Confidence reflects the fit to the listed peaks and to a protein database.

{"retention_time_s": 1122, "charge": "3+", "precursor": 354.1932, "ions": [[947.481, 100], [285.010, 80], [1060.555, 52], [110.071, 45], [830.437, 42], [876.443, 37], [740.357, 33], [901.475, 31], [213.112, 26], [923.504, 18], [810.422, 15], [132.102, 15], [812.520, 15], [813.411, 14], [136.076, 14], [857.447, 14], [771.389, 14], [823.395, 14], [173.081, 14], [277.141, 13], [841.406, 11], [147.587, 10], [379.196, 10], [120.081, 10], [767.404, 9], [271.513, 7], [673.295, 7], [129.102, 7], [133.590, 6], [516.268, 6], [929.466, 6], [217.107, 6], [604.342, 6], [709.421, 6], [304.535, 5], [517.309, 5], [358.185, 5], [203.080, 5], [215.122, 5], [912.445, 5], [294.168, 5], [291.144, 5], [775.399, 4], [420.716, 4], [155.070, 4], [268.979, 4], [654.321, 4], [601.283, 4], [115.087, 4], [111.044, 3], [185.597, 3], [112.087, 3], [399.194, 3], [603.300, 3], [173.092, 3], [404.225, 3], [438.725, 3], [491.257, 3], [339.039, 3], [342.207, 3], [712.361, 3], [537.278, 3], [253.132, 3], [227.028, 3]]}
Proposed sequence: HRYSGRTAL
Probability: 0.99
Lower-ranked matches: none
Calculated mass: 1059.5574 Da; Intensity explained: 30%; Bonds covered: 7 of 8; Residues whose order the peaks leave open: T7-A8
Identified fragments: y1+ (132.102), y5+ (517.309), y6+ (604.342), y7+ (767.404), y8+ (923.504), b2+ (294.168), b2++ (147.587), b5+ (601.283), b6++ (379.196), b8+ (929.466), b2-NH3+ (277.141), b6-NH3+ (740.357), b7-NH3+ (841.406), b7-H2O++ (420.716), b8-NH3+ (912.445), a8+ (901.475), imm. H (110.071), imm. R-NH3 (112.087), imm. Y (136.076)

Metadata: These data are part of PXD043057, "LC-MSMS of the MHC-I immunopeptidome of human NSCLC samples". The sample was prepared from Homo sapiens. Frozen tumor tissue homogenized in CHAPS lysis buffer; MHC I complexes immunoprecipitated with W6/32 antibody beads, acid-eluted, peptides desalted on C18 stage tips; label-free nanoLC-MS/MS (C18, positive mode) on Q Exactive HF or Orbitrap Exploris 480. These are peptides measured without any protease digest.